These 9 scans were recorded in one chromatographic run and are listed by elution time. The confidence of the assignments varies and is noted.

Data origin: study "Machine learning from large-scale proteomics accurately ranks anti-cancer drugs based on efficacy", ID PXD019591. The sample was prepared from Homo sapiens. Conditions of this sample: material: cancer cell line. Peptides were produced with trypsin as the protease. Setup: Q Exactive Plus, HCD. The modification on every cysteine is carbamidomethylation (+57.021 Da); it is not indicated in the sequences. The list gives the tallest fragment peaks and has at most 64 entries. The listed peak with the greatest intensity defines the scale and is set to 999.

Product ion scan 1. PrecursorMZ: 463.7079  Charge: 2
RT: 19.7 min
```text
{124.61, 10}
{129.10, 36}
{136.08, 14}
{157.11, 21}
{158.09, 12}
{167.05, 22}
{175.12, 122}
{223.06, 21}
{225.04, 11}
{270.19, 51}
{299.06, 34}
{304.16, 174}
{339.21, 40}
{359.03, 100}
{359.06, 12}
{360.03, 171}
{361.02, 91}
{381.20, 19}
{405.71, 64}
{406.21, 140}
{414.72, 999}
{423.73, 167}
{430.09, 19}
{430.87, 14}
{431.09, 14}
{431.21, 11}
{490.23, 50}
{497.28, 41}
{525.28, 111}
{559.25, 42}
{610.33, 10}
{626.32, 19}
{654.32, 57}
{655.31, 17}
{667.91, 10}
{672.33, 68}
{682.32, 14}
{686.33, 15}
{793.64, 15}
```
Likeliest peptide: RLS[+79.9663]GEER
Confidence: 95%
Matched peaks:
y1-H2O+ 157.11
y1-NH3+ 158.09
y1+ 175.12
b2+ 270.19
y2+ 304.16
b3-H3PO4+ 339.21
precursor-H3PO4++ 414.72
y4+ 490.23
b5-H3PO4+ 525.28
y5-H3PO4+ 559.25
b6-H3PO4+ 654.32
y6-H3PO4+ 672.33

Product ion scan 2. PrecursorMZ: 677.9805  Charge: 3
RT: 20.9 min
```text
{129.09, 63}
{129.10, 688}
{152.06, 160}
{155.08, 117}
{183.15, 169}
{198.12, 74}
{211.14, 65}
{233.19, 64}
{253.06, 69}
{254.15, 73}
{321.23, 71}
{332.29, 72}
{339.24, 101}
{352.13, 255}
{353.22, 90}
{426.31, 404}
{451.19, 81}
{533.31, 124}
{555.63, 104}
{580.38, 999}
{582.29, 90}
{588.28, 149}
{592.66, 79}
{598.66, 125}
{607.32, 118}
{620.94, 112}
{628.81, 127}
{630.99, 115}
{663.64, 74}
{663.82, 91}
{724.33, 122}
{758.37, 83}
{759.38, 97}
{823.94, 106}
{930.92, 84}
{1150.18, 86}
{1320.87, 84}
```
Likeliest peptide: unassigned

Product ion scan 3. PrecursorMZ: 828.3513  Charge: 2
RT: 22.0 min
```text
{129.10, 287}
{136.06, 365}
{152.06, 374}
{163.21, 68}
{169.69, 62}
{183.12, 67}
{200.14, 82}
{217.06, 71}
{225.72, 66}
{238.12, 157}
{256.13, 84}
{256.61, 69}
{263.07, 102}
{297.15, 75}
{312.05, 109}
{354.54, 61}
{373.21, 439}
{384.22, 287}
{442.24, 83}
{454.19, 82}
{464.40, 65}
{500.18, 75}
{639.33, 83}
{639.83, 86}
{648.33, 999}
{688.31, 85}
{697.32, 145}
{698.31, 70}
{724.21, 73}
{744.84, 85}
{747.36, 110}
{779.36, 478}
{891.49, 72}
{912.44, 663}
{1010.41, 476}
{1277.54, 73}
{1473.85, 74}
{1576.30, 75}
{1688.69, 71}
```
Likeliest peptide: M[+15.9949]DPSAKPSASQS[+79.9663]PEK
Confidence: 75%
Other contenders: M[+15.9949]DPSAKPSAS[+79.9663]QSPEK, 10%
Matched peaks, assuming the first:
y1-H2O+ 129.10
internal-AK 200.14
internal-PSA-H2O 238.12
internal-PSA 256.13
b2+ 263.07
y3+ 373.21
internal-PSAK 384.22
y4-H3PO4+ 442.24
b5-CH4SO+ 454.19
b5-H2O+ 500.18
y13-H3PO4++ 648.33
y13-H2O++ 688.31
y13++ 697.32
precursor-H3PO4++ 779.36
y9-H3PO4+ 912.44
y9+ 1010.41

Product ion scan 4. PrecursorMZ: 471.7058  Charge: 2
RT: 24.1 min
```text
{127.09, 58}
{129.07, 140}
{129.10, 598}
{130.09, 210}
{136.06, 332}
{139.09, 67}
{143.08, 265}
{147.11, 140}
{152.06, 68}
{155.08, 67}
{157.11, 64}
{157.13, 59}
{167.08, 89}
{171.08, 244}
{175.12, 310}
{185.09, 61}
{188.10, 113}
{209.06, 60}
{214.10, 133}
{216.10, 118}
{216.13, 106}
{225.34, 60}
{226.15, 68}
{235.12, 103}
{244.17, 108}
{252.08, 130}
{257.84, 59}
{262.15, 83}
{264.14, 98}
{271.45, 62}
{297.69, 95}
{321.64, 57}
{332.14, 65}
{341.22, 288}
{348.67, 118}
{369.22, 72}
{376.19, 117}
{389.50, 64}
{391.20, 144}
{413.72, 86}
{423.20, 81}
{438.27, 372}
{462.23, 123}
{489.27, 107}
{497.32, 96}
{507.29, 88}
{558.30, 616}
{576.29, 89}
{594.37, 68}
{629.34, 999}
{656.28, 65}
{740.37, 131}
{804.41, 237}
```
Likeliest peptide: NTAS[+79.9663]LNSR
Confidence: 95%
Matched peaks:
y1-H2O+ 157.11
y1+ 175.12
a2+ 188.10
b2+ 216.10
y2+ 262.15
y3+ 376.19
y4+ 489.27
y5-H3PO4+ 558.30
y6-H3PO4+ 629.34
y5+ 656.28

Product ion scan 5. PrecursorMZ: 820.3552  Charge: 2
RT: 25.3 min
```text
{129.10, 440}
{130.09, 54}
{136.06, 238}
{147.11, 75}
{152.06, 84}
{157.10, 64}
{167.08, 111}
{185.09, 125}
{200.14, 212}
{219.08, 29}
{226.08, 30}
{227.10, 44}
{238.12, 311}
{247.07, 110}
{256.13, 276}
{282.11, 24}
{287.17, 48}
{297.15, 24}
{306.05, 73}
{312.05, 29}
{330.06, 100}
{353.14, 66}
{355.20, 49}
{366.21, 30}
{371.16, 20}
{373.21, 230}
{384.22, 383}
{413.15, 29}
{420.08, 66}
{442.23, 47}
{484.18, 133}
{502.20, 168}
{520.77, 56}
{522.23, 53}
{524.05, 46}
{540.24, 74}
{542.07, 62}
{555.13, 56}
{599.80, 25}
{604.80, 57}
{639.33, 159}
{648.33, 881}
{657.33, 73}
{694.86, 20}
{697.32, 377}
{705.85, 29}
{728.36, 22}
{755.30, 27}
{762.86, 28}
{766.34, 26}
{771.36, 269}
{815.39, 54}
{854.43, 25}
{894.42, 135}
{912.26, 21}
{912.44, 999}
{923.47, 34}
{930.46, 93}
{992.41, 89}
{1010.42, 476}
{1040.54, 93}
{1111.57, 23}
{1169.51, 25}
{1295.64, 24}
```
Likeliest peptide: MDPSAKPSASQS[+79.9663]PEK
Confidence: 95%
Other contenders: MDPSAKPSAS[+79.9663]QSPEK, 5%
Matched peaks, assuming the first:
y1-H2O+ 129.10
y1-NH3+ 130.09
y1+ 147.11
internal-PS-CO 157.10
internal-PS-H2O 167.08
internal-PS 185.09
internal-AK 200.14
a2+ 219.08
internal-PE 227.10
internal-PSA-H2O 238.12
b2+ 247.07
internal-PSA 256.13
internal-SAK 287.17
y3-H2O+ 355.20
internal-DPSA 371.16
y3+ 373.21
internal-PSAK 384.22
b4-H2O+ 413.15
y4-H3PO4+ 442.23
b5-H2O+ 484.18
b5+ 502.20
y10-H3PO4++ 520.77
y12-H3PO4++ 599.80
y13-H3PO4++ 648.33
y13++ 697.32
y14-H3PO4++ 705.85
y7-H3PO4+ 728.36
y6+ 755.30
precursor-H3PO4++ 771.36
y8-H3PO4+ 815.39
y9-H3PO4+ 912.44
y9-H2O+ 992.41
y9+ 1010.42
y10-H3PO4+ 1040.54
y11-H3PO4+ 1111.57
b12-H3PO4+ 1169.51

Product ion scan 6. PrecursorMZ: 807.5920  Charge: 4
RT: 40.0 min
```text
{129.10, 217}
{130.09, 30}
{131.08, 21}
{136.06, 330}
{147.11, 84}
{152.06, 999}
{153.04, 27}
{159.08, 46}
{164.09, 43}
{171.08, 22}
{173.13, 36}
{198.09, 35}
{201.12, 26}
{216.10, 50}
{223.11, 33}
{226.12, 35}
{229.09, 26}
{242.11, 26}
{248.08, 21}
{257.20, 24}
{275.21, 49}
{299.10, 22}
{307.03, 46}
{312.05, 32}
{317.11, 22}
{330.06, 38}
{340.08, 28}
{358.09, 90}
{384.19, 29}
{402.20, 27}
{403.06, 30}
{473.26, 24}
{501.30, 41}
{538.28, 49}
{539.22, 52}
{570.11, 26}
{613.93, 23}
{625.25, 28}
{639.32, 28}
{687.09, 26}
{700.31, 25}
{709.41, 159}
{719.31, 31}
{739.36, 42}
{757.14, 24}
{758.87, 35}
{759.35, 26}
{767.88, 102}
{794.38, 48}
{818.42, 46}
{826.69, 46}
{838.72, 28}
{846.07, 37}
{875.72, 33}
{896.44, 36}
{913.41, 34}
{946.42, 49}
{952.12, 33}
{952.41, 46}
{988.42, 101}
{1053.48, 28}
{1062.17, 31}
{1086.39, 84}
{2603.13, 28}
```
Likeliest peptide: AST[+79.9663]NNESSNHS[+79.9663]FGSLGSLSDKESETPEKK
Confidence: 25%
Other contenders: ASTNNES[+79.9663]SNHS[+79.9663]FGSLGSLSDKESETPEKK, 25%; ASTNNESS[+79.9663]NHS[+79.9663]FGSLGSLSDKESETPEKK, 20%
Matched peaks, assuming the first:
y1-H2O+ 129.10
y1-NH3+ 130.09
a2+ 131.08
y1+ 147.11
b2+ 159.08
b3-H3PO4+ 242.11
y2-H2O+ 257.20
y2+ 275.21
y4+ 501.30
y9++ 538.28
y11++ 639.32
y13++ 739.36
y14-H2O++ 758.87
y14++ 767.88
y7+ 818.42
y17++ 896.44
y19++ 1053.48

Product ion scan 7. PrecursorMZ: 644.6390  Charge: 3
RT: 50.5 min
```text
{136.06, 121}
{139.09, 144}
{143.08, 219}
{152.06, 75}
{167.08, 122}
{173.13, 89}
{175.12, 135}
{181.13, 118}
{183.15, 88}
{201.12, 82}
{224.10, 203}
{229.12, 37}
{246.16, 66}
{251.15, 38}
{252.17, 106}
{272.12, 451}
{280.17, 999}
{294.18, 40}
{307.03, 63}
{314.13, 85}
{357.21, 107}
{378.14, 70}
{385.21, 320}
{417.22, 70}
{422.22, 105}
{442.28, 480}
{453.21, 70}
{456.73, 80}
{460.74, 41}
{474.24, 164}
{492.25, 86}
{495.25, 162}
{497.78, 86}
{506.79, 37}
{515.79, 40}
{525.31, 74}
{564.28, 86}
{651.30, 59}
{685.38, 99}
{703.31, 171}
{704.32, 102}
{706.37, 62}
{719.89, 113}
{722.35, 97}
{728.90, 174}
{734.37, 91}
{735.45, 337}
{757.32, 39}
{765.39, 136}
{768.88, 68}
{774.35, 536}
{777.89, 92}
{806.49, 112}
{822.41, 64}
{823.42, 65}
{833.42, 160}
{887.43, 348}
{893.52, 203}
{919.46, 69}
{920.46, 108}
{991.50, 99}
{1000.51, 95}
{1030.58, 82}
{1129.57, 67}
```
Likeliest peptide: S[+79.9663]PISPELHSAPLT[+79.9663]PVAR
Confidence: 99%
Matched peaks:
b2-H3PO4+ 167.08
internal-IS-CO 173.13
y1+ 175.12
internal-IS 201.12
y2+ 246.16
internal-LH 251.15
b3-H3PO4+ 280.17
internal-SPE 314.13
b3+ 378.14
y7++ 417.22
b8-H3PO4++ 422.22
y4+ 442.28
y10-H3PO4++ 515.79
y5-H3PO4+ 525.31
internal-PELHS 564.28
y13-H3PO4++ 685.38
b7-H3PO4+ 706.37
y14-H3PO4++ 728.90
y13++ 734.37
y7-H3PO4+ 735.45
y14-H2O++ 768.88
y14++ 777.89
y8-H3PO4+ 806.49
y7+ 833.42
y8-NH3+ 887.43
y9-H3PO4+ 893.52
y9+ 991.50
y10-H3PO4+ 1030.58

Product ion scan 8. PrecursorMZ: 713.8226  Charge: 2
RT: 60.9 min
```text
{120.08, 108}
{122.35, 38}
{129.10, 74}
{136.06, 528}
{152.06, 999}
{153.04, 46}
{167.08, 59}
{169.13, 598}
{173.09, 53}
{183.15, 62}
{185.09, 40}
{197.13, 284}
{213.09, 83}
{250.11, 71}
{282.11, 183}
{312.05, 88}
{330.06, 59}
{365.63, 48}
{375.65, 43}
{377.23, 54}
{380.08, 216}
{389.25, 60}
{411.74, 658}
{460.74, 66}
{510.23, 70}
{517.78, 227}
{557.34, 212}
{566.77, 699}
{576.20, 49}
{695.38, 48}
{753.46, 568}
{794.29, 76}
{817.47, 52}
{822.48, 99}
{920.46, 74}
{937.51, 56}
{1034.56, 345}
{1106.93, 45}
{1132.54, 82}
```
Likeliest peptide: no confident match

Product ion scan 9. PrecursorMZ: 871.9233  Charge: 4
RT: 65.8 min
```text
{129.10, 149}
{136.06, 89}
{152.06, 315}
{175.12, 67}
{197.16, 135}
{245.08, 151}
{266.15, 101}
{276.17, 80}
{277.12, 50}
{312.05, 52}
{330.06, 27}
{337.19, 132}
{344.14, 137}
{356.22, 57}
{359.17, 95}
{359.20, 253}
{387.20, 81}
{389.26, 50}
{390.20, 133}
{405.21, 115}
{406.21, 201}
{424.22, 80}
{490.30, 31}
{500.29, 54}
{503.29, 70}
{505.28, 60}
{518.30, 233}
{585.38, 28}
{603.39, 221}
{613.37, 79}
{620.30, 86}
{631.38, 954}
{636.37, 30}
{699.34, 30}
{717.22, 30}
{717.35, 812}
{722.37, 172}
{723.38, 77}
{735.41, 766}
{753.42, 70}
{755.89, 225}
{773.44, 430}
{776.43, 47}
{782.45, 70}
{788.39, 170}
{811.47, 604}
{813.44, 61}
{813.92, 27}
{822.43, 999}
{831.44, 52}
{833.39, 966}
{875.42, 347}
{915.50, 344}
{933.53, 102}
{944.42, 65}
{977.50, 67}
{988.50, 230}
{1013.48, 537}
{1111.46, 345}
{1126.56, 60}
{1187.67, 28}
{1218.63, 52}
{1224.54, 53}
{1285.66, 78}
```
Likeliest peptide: not identified